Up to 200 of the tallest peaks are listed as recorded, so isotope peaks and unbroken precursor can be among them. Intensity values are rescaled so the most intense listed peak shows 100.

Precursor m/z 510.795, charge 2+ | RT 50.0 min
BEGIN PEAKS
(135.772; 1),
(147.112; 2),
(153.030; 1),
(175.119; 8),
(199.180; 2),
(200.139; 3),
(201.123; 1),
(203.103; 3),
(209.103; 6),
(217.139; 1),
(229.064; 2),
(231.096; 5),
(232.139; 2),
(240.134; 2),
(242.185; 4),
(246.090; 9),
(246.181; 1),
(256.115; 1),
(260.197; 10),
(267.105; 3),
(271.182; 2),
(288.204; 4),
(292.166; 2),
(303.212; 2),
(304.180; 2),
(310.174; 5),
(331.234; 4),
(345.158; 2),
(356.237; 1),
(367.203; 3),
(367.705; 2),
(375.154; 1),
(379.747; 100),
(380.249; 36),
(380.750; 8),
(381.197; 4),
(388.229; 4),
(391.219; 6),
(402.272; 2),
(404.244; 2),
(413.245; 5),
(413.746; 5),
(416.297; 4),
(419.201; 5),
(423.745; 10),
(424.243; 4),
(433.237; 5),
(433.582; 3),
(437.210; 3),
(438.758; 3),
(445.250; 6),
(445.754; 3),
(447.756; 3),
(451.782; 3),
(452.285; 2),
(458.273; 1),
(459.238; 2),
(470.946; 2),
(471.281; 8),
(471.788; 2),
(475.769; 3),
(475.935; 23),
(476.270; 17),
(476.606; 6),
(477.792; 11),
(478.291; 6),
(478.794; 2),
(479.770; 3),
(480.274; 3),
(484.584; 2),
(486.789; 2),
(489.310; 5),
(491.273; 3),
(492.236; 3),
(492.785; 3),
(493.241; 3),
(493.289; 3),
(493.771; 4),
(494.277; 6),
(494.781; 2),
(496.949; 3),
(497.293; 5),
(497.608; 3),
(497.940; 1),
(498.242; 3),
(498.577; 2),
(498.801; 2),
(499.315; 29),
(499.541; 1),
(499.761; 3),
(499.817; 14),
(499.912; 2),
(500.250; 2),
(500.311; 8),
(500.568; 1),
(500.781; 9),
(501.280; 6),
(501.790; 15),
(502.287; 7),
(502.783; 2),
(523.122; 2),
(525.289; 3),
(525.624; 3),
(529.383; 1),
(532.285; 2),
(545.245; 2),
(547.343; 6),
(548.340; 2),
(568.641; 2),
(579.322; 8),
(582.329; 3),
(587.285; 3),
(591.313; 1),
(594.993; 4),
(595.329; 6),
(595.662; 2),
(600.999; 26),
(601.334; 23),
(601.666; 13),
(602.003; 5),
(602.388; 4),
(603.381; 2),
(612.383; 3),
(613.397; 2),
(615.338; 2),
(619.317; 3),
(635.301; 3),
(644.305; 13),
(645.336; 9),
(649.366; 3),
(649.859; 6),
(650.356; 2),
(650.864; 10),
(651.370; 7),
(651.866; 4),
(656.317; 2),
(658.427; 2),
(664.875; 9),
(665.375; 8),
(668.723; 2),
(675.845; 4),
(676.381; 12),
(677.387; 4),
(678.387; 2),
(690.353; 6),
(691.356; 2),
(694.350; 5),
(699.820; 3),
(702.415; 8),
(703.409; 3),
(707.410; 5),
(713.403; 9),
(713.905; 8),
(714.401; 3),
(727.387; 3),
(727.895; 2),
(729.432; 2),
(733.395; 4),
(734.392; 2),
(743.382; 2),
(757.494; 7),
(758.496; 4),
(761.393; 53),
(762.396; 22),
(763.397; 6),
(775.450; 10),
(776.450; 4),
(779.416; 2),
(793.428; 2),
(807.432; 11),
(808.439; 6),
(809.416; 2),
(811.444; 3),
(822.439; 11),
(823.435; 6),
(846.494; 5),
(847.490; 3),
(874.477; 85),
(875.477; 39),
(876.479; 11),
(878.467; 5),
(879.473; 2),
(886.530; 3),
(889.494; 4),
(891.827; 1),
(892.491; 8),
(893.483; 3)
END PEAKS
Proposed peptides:
* FDRLSAAIK, 99%
Modified residues: none
Molecular formula: C46H77N13O13
Calculated mass: 1019.5764 Da
Backbone bonds with an ion: 7 of 8
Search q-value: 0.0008
Order not fixed by the main ion series: F1-D2
Ions assigned: y7++ 379.747, b8 874.477, b7 761.393, b8 M+1 875.477, y7++ M+1 380.249, b7 M+1 762.396, precursor-H2O++ 501.790, b8 M+2 876.479, y2 260.197, y7++ M+2 380.750, precursor-H2O++ M+1 502.287, b6 690.353, b7 M+2 763.397, b3 419.201, y5 489.310, y3 331.234, y2-H2O 242.185, a7 733.395, b7++ 381.197, y6 602.388, b5 619.317, y1 147.112, y4 402.272, b7-H2O 743.382, b6 M+1 691.356, b4 532.285, a7 M+1 734.392

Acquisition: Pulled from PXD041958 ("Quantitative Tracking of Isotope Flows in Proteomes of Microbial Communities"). Experimental condition: organism: acid mine drainage microbial community; material: biofilm; time: time point 0; setting: laboratory bioreactor, 40 °C, aerobic. Protease for the digest: trypsin. MS instrument: LTQ Orbitrap Velos | fragmentation: CID.